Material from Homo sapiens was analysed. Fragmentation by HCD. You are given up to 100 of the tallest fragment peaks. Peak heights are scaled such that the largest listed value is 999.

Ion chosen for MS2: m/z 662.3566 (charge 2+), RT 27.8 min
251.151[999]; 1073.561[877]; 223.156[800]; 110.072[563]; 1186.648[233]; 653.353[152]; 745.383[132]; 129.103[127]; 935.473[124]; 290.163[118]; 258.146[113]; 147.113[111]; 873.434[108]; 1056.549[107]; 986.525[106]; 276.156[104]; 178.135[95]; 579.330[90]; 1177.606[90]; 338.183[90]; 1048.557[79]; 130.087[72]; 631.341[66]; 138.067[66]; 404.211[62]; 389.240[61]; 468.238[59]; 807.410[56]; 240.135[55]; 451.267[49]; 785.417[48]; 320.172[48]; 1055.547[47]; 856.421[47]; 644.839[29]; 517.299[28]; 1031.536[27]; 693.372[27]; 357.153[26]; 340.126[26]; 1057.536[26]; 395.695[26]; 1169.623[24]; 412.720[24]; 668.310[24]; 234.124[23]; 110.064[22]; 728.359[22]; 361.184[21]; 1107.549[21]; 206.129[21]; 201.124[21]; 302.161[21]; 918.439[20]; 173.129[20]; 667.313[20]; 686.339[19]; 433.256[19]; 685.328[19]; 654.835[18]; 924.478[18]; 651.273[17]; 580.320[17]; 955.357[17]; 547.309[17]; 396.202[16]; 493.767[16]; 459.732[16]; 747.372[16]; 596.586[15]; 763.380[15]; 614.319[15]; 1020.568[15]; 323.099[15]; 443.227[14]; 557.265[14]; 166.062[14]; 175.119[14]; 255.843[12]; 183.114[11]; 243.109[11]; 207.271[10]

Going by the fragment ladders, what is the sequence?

A neutral mass of 1322.699 Da follows from the precursor at m/z 662.3566 with charge 2+.

Beginning at water plus a proton (19.018), read the y ions from the C-terminus:
y1 147.113: +128.095 = K
y2 276.156: +129.043 = E
y3 389.240: +113.084 = L/I
y4 517.299: +128.059 = Q
y5 631.341: +114.042 = N
y6 745.383: +114.042 = N
y7 873.434: +128.051 = Q
y8 986.525: +113.091 = L/I
y9 1073.561: +87.036 = S
y10 1186.648: +113.087 = L/I
From: last y ion; to: whole peptide (MH+); difference: 137.06 = H

b series, read from the N-terminus, beginning at a proton (1.007):
b2 251.151: +250.144 = a gap that may be H + L/I (this step gives no order)
b3 338.183: +87.032 = S
b4 451.267: +113.084 = L/I
b5 579.330: +128.063 = Q
b6 693.372: +114.042 = N
b7 807.410: +114.038 = N
b8 935.473: +128.063 = Q
b9 1048.557: +113.084 = L/I
b10 1177.606: +129.049 = E
Whole peptide (MH+, less water) minus the last b ion: 128.09 = K

Answer: the peptide is HLSLQNNQLEK, with calculated mass 1322.694 Da. The mass differences alone cannot distinguish L from I.

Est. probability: 99%
Fragment matches:
Imm-H	110.072
y_1-H2O	129.103
y_1-NH3	130.087
y_1	147.113
int LS-CO	173.129
int LS-H2O	183.114
int LS	201.124
a_2	223.156
int QN	243.109
b_2	251.151
y_2-H2O	258.146
y_2	276.156
b_5 2+	290.163
b_3-H2O	320.172
b_3	338.183
int QNN	357.153
y_3	389.240
b_7-NH3 2+	395.695
b_7 2+	404.211
b_4-H2O	433.256
int SLQN	443.227
b_4	451.267
b_8-NH3 2+	459.732
b_8 2+	468.238
y_8 2+	493.767
y_4	517.299
b_5	579.330
y_5-NH3	614.319
y_5	631.341
prec-H2O 2+	653.353
b_6	693.372
y_6-NH3	728.359
y_6	745.383
b_7	807.410
y_7-NH3	856.421
y_7	873.434
b_8-NH3	918.439
b_8	935.473
y_8	986.525
b_9-NH3	1031.536
b_9	1048.557
y_9-H2O	1055.547
y_9	1073.561
y_10-NH3	1169.623
b_10	1177.606
y_10	1186.648